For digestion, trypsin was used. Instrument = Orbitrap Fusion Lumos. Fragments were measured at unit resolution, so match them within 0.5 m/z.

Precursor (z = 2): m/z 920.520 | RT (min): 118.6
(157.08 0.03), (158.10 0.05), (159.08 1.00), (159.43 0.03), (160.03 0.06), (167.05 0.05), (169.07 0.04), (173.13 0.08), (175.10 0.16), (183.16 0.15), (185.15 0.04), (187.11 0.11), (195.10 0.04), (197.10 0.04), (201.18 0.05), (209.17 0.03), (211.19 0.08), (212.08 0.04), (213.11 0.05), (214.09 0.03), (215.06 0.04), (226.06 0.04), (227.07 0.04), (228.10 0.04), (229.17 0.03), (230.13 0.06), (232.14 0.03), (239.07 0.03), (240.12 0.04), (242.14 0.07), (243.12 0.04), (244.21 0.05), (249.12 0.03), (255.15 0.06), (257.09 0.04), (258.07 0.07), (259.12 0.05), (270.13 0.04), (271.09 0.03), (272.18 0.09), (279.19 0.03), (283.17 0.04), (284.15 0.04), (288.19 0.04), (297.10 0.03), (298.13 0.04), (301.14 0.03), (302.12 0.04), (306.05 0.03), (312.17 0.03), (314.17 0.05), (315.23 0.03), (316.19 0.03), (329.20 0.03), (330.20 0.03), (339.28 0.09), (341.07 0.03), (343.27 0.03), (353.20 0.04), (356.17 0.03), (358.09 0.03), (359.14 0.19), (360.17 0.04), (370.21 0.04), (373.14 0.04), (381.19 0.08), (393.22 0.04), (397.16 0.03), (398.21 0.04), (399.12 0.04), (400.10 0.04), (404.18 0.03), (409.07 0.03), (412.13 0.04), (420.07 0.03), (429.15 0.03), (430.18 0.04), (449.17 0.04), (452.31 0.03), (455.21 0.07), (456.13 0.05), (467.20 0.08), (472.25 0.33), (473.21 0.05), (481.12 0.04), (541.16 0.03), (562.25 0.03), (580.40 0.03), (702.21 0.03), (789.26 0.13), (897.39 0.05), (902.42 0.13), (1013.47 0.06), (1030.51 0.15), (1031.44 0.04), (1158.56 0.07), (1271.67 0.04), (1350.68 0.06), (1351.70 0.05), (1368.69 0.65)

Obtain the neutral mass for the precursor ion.
1839.025 Da. Working: subtract the proton mass 1.00728 from the m/z, then multiply by 2.

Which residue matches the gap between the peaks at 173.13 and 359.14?
Measured gap 186.01 versus residue mass 186.08: a match to tryptophan (W).

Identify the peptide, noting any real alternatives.
TAWIPLKQLSTEPSLR (almost certain)

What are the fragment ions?
immonium W 159.08
y12 or b12 1368.69
y4 or b4 472.25
b3 359.14
y1 175.10
y9 1030.51
y8 902.42
y7 789.26
b2 173.13
y10 1158.56
y9-NH3 1013.47
y1-NH3 158.10
b3 M+1 360.17
y2-H2O 270.13
y11 1271.67
y9 M+1 1031.44
y2 288.19
b3-H2O 341.07
y1-H2O 157.08

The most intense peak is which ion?
m/z 159.08, ion immonium W, the immonium ion of tryptophan.

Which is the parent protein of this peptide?
Uncharacterized protein YgiM (ygiM, P0ADU0), residues 77 to 92.

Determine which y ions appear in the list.
y1, y2, y7, y8, y9, y10 and y11.